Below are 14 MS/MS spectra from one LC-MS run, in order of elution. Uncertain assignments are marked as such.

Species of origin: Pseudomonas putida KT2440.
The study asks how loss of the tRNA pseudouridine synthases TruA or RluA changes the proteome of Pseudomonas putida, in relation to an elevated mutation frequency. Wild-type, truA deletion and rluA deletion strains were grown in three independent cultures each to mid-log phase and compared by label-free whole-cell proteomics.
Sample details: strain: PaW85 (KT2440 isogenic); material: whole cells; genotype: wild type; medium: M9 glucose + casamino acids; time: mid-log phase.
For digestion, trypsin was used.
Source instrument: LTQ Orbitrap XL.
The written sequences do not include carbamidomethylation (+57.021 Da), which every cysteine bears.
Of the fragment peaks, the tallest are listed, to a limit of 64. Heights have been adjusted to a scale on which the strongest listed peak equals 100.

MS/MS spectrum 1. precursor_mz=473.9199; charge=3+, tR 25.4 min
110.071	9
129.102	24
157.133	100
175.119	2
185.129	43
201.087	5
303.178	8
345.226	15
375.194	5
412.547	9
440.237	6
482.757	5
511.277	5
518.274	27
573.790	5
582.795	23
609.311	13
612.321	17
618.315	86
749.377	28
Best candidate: ALAEASKHTAHGAR (almost certain)
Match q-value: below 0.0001
Species: Pseudomonas putida
Fragment annotation: {"imm H": 110.071, "a2": 157.133, "y1": 175.119, "b2": 185.129, "int(AE)": 201.087, "y3": 303.178, "y7²⁺": 375.194, "y12³⁺": 412.547, "y4": 440.237, "y9²⁺": 482.757, "y5": 511.277, "y10²⁺": 518.274, "y11-H2O²⁺": 573.790, "y11²⁺": 582.795, "y12-H2O²⁺": 609.311, "y6": 612.321, "y12²⁺": 618.315, "y7": 749.377}

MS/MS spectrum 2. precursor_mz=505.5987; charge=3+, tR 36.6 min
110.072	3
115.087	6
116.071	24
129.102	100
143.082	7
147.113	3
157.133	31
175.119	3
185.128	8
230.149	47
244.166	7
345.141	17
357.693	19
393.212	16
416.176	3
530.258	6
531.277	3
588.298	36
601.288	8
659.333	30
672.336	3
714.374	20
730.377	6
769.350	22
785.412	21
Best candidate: ALKESGQAAAGGETKP (almost certain)
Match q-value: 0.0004
Species: Pseudomonas putida
Fragment annotation: {"int(AA-CO)": 115.087, "y1": 116.071, "int(AA)": 143.082, "a2": 157.133, "b2": 185.128, "int(TK)": 230.149, "y2": 244.166, "int(GGET)": 345.141, "b7²⁺": 357.693, "b8²⁺": 393.212, "y5": 531.277, "y6": 588.298, "y7": 659.333, "b7": 714.374, "y8": 730.377, "b8": 785.412}

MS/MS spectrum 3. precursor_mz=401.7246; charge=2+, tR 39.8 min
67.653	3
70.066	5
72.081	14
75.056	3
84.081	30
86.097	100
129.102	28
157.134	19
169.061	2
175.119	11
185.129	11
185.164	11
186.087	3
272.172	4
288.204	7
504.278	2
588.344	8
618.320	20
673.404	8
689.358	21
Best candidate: IANSELR (almost certain)
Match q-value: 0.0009
Species: Pseudomonas putida
Fragment annotation: {"imm L/I": 86.097, "a2": 157.134, "y1": 175.119, "b2": 185.129, "int(AN)": 186.087, "y2": 288.204, "y4": 504.278, "y5": 618.320, "y6": 689.358}

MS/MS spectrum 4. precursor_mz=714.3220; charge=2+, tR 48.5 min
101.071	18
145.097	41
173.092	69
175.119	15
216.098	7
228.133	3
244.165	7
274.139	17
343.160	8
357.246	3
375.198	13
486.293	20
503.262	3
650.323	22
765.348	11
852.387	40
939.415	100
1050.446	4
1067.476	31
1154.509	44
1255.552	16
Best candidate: TATSQSSDFQAER (almost certain)
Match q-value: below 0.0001
Species: Pseudomonas putida
Fragment annotation: {"imm Q": 101.071, "a2": 145.097, "b2": 173.092, "y1": 175.119, "int(SQ)": 216.098, "b3": 274.139, "b4-H2O": 343.160, "y3": 375.198, "y4": 503.262, "y5": 650.323, "y6": 765.348, "y7": 852.387, "y8": 939.415, "y9-NH3": 1050.446, "y9": 1067.476, "y10": 1154.509, "y11": 1255.552}

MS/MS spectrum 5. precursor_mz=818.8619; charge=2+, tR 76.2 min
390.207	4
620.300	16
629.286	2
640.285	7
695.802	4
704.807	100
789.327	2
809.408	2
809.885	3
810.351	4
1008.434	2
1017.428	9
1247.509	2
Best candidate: LDERDSWDTETGGR (highly likely)
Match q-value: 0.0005
Species: Pseudomonas putida
Fragment annotation: {"y4": 390.207, "y6": 620.300, "b5": 629.286, "y11²⁺": 640.285, "y12-H2O²⁺": 695.802, "y12²⁺": 704.807, "precursor-NH3²⁺": 810.351, "y9": 1008.434, "b8": 1017.428, "b10": 1247.509}

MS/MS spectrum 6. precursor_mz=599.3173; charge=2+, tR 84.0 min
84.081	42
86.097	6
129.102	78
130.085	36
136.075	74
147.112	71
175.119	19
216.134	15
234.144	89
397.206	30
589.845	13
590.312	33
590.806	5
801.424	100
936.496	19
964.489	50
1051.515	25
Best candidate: LRTLMGEYSK (highly likely)
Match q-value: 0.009
Species: Pseudomonas putida
Fragment annotation: {"imm K-NH3": 84.081, "imm L/I": 86.097, "y1-H2O": 129.102, "y1-NH3": 130.085, "imm Y": 136.075, "y1": 147.112, "y2-H2O": 216.134, "y2": 234.144, "y3": 397.206, "precursor-H2O²⁺": 590.312, "precursor-NH3²⁺": 590.806, "b7": 801.424, "a8": 936.496, "b8": 964.489, "b9": 1051.515}

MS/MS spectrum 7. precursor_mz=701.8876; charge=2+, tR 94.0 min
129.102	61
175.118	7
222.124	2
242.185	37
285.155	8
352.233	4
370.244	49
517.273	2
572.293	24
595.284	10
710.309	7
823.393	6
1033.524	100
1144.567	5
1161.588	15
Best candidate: LKQPILDQYER (almost certain)
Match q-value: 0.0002
Species: Pseudomonas putida
Fragment annotation: {"y1": 175.118, "b2": 242.185, "b3-H2O": 352.233, "b3": 370.244, "y8²⁺": 517.273, "y9-H2O²⁺": 572.293, "y4": 595.284, "y5": 710.309, "y6": 823.393, "y8": 1033.524, "y9-NH3": 1144.567, "y9": 1161.588}

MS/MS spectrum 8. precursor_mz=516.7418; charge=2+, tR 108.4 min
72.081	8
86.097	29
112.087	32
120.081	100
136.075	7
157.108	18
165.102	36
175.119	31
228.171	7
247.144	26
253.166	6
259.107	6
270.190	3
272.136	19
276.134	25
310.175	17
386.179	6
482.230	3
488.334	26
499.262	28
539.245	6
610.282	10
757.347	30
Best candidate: FQFAGGDYK (almost certain)
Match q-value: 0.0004
Species: Pseudomonas putida
Fragment annotation: {"imm F": 120.081, "imm Y": 136.075, "b2-NH3": 259.107, "b2": 276.134, "y2": 310.175, "y5": 539.245, "y6": 610.282, "y7": 757.347}

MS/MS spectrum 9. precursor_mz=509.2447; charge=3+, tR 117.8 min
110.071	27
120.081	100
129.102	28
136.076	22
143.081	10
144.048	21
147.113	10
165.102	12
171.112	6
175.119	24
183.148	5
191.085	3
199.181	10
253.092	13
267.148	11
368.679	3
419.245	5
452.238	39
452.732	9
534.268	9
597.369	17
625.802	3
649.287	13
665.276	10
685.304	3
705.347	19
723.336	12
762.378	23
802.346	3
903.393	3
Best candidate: FQHDHVLDDMLR (almost certain)
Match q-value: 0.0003
Species: Pseudomonas putida
Fragment annotation: {"imm H": 110.071, "imm F": 120.081, "y1": 175.119, "int(HD)": 253.092, "y3": 419.245, "y4": 534.268, "y10²⁺": 625.802, "y5": 649.287, "b5": 665.276, "y6": 762.378}

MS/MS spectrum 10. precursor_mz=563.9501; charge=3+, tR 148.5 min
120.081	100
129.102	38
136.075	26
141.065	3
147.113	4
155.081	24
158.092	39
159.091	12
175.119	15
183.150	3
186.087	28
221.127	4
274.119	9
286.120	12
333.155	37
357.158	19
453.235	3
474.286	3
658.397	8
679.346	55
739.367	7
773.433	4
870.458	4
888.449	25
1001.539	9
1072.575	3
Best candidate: NAFPGMAIDDAINGRK (almost certain)
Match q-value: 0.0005
Species: Pseudomonas putida
Fragment annotation: {"imm F": 120.081, "y1-H2O": 129.102, "y1": 147.113, "int(PG)": 155.081, "a2": 158.092, "b2": 186.087, "int(PGM)": 286.120, "b3": 333.155, "int(PGMA)": 357.158, "y13³⁺": 453.235, "y4": 474.286, "y6": 658.397, "y13²⁺": 679.346, "y7": 773.433, "y8": 888.449, "y9": 1001.539, "y10": 1072.575}

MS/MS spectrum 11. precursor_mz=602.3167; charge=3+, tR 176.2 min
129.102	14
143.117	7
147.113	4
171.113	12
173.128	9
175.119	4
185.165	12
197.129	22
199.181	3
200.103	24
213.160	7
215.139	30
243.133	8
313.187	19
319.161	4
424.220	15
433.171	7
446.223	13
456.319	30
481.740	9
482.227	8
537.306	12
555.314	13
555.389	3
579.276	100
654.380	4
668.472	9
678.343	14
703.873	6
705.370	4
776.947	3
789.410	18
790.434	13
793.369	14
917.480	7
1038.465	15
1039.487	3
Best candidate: ELAQLVLGSTDVPYGDK (almost certain)
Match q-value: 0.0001
Species: Pseudomonas putida
Fragment annotation: {"y1-H2O": 129.102, "int(LG-CO)": 143.117, "y1": 147.113, "int(LG)": 171.113, "int(LV-CO)": 185.165, "int(VP)": 197.129, "int(AQ)": 200.103, "int(LV)": 213.160, "a2": 215.139, "b2": 243.133, "int(LAQ)": 313.187, "y3": 319.161, "b4-H2O": 424.220, "int(PYGD)": 433.171, "y4": 482.227, "b5-H2O": 537.306, "b5": 555.314, "y5": 579.276, "b6": 654.380, "y6": 678.343, "y7": 793.369, "y10": 1038.465}

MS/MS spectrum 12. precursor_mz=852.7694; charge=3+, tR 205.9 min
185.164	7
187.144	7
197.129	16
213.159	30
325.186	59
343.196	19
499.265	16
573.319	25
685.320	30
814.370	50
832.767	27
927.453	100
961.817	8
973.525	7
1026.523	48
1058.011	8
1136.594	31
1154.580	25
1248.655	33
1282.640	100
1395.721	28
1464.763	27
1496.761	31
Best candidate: LTQVDFDQLTLGAQVLEADSHGAK (highly likely)
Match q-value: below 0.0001
Species: Pseudomonas putida
Fragment annotation: {"int(VL-CO)": 185.164, "a2": 187.144, "b2-H2O": 197.129, "int(VL)": 213.159, "b3-H2O": 325.186, "b3": 343.196, "y5": 499.265, "y7": 685.320, "y8": 814.370, "y9": 927.453, "y10": 1026.523, "y20²⁺": 1058.011, "y11": 1154.580, "y13": 1282.640, "y14": 1395.721, "y15": 1496.761}
Probable second peptide in the scan: KLASGLYTWLPMGLR (2+, m/z 853.48): y5 573.319, y8 973.525, y9 1136.594, y13 1464.763

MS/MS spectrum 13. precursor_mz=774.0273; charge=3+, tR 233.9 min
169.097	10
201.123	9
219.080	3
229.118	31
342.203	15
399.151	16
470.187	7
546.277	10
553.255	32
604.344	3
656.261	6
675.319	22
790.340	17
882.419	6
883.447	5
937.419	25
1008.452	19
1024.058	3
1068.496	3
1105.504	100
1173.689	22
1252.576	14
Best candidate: VELAPEGDAWFPAFDEGQWR (almost certain)
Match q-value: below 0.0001
Species: Pseudomonas putida
Fragment annotation: {"int(AP)": 169.097, "a2": 201.123, "b2": 229.118, "b3": 342.203, "int(PEGD)": 399.151, "int(PEGDA)": 470.187, "y4": 546.277, "y9²⁺": 553.255, "int(PEGDAW)": 656.261, "y5": 675.319, "y6": 790.340, "b9": 882.419, "y7": 937.419, "y8": 1008.452, "b10": 1068.496, "y9": 1105.504, "y10": 1252.576}

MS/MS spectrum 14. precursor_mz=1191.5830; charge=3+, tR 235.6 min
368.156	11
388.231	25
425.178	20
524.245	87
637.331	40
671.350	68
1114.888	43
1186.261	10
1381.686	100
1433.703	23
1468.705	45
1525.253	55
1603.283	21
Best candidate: TEHGVIADSLAIAEYLNEQHPDAQLWPADAAAR (about even)
Fragment annotation: {"b3": 368.156, "y4": 388.231, "b4": 425.178, "b5": 524.245, "b6": 637.331, "y7": 671.350, "y31³⁺": 1114.888, "y13": 1381.686, "y27²⁺": 1468.705, "y28²⁺": 1525.253}